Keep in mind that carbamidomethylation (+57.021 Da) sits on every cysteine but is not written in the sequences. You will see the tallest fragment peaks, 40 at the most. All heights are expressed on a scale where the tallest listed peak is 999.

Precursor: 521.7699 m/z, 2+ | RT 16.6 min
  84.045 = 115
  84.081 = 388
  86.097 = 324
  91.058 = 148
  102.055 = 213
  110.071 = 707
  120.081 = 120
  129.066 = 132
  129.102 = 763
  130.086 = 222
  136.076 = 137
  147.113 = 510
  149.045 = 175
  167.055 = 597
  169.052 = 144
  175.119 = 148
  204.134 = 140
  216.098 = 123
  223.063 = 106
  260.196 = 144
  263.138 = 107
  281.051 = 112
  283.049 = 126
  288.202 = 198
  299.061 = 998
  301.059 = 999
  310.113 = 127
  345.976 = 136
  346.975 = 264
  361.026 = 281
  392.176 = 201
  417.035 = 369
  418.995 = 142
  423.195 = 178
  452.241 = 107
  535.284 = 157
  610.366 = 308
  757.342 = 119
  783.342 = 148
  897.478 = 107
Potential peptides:
1. HELQPYAGK - 75%
Measured neutral mass: 1041.525 Da
Fragment ions:
  84.045 = 115 [imm E-H2O]
  84.081 = 388 [imm K-NH3]
  86.097 = 324 [imm L/I]
  91.058 = 148 [?]
  102.055 = 213 [imm E]
  110.071 = 707 [imm H]
  120.081 = 120 [?]
  129.066 = 132 [?]
  129.102 = 763 [y1-H2O]
  130.086 = 222 [y1-NH3]
  136.076 = 137 [imm Y]
  147.113 = 510 [y1]
  149.045 = 175 [?]
  167.055 = 597 [?]
  169.052 = 144 [?]
  175.119 = 148 [?]
  204.134 = 140 [y2]
  216.098 = 123 [?]
  223.063 = 106 [?]
  260.196 = 144 [?]
  263.138 = 107 [?]
  281.051 = 112 [?]
  283.049 = 126 [?]
  288.202 = 198 [?]
  299.061 = 998 [?]
  301.059 = 999 [?]
  310.113 = 127 [?]
  345.976 = 136 [?]
  346.975 = 264 [?]
  361.026 = 281 [?]
  392.176 = 201 [?]
  417.035 = 369 [?]
  418.995 = 142 [?]
  423.195 = 178 [?]
  452.241 = 107 [?]
  535.284 = 157 [y5]
  610.366 = 308 [?]
  757.342 = 119 [?]
  783.342 = 148 [?]
  897.478 = 107 [?]

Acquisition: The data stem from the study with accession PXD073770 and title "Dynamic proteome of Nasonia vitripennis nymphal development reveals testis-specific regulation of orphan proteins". Organism of origin: Nasonia vitripennis. Peptides were generated by digestion with trypsin. MS instrument: Q Exactive HF.